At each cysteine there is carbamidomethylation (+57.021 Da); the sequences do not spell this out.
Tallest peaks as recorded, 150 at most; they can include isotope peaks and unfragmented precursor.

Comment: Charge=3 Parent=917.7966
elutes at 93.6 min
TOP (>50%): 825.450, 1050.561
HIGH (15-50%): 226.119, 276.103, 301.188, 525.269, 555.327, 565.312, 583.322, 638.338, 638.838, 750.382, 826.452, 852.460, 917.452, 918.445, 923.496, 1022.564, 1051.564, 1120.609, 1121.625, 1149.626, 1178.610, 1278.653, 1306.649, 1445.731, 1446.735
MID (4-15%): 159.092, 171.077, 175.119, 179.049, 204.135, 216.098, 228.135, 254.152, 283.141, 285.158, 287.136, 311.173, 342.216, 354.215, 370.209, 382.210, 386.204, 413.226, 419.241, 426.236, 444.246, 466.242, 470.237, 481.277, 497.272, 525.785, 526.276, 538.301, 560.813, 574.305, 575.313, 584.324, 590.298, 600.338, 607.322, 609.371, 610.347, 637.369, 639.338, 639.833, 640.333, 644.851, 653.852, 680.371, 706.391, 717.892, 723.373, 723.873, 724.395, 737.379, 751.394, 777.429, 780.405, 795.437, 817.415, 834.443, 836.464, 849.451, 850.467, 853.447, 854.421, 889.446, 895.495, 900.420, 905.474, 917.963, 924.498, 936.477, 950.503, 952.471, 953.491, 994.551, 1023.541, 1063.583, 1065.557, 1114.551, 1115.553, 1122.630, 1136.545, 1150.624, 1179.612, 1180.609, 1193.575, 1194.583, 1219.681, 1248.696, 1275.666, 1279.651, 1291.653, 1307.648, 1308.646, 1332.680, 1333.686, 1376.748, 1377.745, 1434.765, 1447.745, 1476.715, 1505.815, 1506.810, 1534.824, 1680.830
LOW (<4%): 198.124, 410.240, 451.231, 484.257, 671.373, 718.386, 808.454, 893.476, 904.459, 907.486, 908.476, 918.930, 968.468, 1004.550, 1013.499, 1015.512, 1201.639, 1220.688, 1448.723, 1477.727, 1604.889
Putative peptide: GP[Oxidation]P[Oxidation]GRP[Oxidation]GLP[Oxidation]GADGLP[Oxidation]GPP[Oxidation]GTMLMLPFR
Confidence in the match: speculative
Close rivals: GP[Oxidation]P[Oxidation]GRP[Oxidation]GLP[Oxidation]GADGLP[Oxidation]GPPGTMLM[Oxidation]LPFR, speculative
The fragments leave the site open.
Annotated peaks, assuming the first:
171.077 → b2
175.119 → y1
419.241 → y3
638.338 → y11++
638.838 → y11++ isotope
639.338 → y11++ 2nd isotope
723.373 → y13++
723.873 → y13++ isotope
780.405 → b8
907.486 → y7
1065.557 → y9
1136.545 → b12
1178.610 → y10
1179.612 → y10 isotope
1180.609 → y10 2nd isotope
1193.575 → b13
1194.583 → b13 isotope
1275.666 → y11
1278.653 → a14
1279.651 → a14 isotope
1306.649 → b14
1307.648 → b14 isotope
1308.646 → b14 2nd isotope
1332.680 → y12
1333.686 → y12 isotope
1445.731 → y13
1446.735 → y13 isotope
1447.745 → y13 2nd isotope
1448.723 → a16
1476.715 → b16
1477.727 → b16 isotope

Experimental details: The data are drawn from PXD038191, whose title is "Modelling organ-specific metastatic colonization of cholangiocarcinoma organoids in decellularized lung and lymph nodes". The sample analysed here came from Homo sapiens. Sample details: material: decellularized lung tissue. The sample was digested using trypsin. MS instrument: Orbitrap Fusion Lumos | fragmentation: HCD.